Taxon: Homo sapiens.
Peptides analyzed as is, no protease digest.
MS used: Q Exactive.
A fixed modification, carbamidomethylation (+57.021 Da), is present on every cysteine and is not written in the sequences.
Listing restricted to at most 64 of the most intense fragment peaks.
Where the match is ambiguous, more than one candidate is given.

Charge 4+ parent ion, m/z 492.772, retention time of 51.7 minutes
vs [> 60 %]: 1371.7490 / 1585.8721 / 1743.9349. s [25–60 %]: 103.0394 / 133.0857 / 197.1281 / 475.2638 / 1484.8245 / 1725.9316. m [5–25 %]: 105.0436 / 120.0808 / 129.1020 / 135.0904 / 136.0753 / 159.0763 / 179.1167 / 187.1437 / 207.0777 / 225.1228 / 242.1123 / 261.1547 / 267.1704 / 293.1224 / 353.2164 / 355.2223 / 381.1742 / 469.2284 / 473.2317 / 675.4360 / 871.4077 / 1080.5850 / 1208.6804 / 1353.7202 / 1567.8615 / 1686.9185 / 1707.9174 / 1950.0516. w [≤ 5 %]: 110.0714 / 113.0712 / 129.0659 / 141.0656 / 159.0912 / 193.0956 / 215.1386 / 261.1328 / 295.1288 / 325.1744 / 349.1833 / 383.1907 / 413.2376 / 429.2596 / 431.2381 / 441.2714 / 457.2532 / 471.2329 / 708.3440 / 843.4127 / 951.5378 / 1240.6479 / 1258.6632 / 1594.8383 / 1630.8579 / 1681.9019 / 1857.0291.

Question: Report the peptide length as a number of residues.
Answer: It contains 16 residues.

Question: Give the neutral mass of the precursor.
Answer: 1967.059 Da, which is the difference m/z − 1.00728 multiplied by 4.

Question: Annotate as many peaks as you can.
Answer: y5 at 675.4360 | y7 +FE at 951.5378 | y8 +E at 1080.5850 | y9 +K at 1208.6804 | y10 +Y at 1371.7490 | y11 +I at 1484.8245 | y12 +T at 1585.8721 | y13 +T at 1686.9185 | y14 +G at 1743.9349 | y15 +L at 1857.0291 | b2 +(pyro)-QL at 225.1228 | b4 +GT at 383.1907 | y10-H2O at 1353.7202 | y12-H2O at 1567.8615 | y14-H2O at 1725.9316 | a2 at 197.1281 | internal-GT-H2O at 141.0656 | internal-GT at 159.0763 | internal-TI-CO at 187.1437 | internal-TI at 215.1386 | imm. F at 120.0808 | imm. Y at 136.0753

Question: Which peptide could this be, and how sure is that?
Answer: (pyro)-QLGTTIYKEFEKRKML
How sure: firm, 99%

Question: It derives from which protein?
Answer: Succinate--CoA ligase [ADP/GDP-forming] subunit alpha, mitochondrial (SUCLG1, P53597), residues 331 to 346.

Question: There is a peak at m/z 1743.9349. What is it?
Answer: m/z 1743.9349, ion y14, the last 14 residues (GTTIYKEFEKRKML), charge 1+.

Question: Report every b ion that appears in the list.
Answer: b2 and b4.